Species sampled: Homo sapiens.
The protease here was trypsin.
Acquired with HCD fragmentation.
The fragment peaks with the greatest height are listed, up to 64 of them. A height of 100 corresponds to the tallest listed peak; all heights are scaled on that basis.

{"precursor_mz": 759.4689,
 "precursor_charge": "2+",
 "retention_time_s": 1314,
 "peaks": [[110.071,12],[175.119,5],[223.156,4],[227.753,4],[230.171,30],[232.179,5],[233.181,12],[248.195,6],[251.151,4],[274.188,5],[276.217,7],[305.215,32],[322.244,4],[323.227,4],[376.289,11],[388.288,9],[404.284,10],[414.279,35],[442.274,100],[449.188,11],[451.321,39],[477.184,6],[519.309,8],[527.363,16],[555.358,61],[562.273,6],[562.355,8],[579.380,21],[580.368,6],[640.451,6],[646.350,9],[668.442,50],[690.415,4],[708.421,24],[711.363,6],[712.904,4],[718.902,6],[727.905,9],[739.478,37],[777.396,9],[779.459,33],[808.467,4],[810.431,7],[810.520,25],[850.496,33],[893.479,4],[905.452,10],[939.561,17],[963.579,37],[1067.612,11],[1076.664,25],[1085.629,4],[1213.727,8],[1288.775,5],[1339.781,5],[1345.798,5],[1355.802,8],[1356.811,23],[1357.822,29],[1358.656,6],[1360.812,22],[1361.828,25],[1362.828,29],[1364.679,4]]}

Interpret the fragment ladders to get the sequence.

The precursor at m/z 759.4689 with charge 2+ has a neutral mass of 1516.923 Da.

Reading from the C-terminal end, the y series starts at water plus a proton (19.018):
y1 451.321: +432.303 = K(+304.21)
y2 579.380: +128.059 = Q
y3 708.421: +129.041 = E
y4 779.459: +71.038 = A
y5 850.496: +71.037 = A
y6 963.579: +113.083 = L/I
y7 1076.664: +113.085 = L/I
MH+ minus the last y ion: 441.27 = H with the terminal +304.21

Stepping through the b ions from the N-terminus, beginning from a proton (1.007):
b1 442.274: +441.267 = H with the terminal +304.21
b2 555.358: +113.084 = L/I
b3 668.442: +113.084 = L/I
b4 739.478: +71.036 = A
b5 810.520: +71.042 = A
b6 939.561: +129.041 = E
b7 1067.612: +128.051 = Q
The whole peptide (MH+ - H2O) lies 432.31 above the last b ion, matching K(+304.21)

Answer: the peptide is (+304.21)-HILAAEQK(+304.21), with calculated mass 1516.922 Da. The ladders do not distinguish L from I.

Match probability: 0.99
What each peak is:
immonium H 110.071
tag ion 305.215
a1 414.279
b1 442.274
y1 451.321
a2 527.363
b2 555.358
y2-NH3 562.355
y2 579.380
a3 640.451
b3 668.442
y3-H2O 690.415
y3 708.421
b4 739.478
y4 779.459
b5 810.520
y5 850.496
b6 939.561
y6 963.579
b7 1067.612
y7 1076.664